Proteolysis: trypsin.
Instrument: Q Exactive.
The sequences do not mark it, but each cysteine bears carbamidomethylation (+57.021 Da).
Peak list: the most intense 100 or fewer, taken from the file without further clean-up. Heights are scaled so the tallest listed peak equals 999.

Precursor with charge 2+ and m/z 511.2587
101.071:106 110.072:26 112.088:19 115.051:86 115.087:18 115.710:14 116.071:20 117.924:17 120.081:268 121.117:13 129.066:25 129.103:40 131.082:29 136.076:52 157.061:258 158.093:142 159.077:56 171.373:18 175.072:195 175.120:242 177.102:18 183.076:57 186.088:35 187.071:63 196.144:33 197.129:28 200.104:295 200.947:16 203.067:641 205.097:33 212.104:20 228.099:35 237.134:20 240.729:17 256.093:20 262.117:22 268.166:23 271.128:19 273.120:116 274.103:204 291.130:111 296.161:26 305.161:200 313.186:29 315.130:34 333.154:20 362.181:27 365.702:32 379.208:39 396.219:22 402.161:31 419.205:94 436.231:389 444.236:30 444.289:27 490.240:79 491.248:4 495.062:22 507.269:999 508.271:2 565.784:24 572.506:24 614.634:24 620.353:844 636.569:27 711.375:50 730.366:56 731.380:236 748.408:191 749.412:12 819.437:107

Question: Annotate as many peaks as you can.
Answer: 175.120 y1, 379.208 y3, 436.231 y4, 507.269 y5, 620.353 y6, 748.408 y7, 819.437 y8, 203.067 b2, 274.103 b3, 402.161 b4, 158.093 y1-17, 305.161 y2-17, 362.181 y3-17, 419.205 y4-17, 490.240 y5-17, 731.380 y7-17, 256.093 b3-18, 175.072 a2, 115.051 int. GG, 129.066 int. AG, 159.077 int. DA-28, 177.102 int. GF-28, 186.088 int. AGG, 187.071 int. DA, 200.104 int. AQ, 205.097 int. GF, 262.117 int. GGF, 313.186 int. AQL, 315.130 int. DAQ, 333.154 int. AGGF, 101.071 imm(Q), 112.088 imm(R-17), 120.081 imm(F), 491.248 y5-17 isotope, 508.271 y5 isotope, 749.412 y7 isotope

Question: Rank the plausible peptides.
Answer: SDAQLAGGFR
Estimated confidence: 0.99

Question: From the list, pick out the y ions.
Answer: y1, y3, y4, y5, y6, y7 and y8.

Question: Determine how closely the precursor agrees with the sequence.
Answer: With a calculated m/z of 511.2567, the error comes to +3.9 ppm.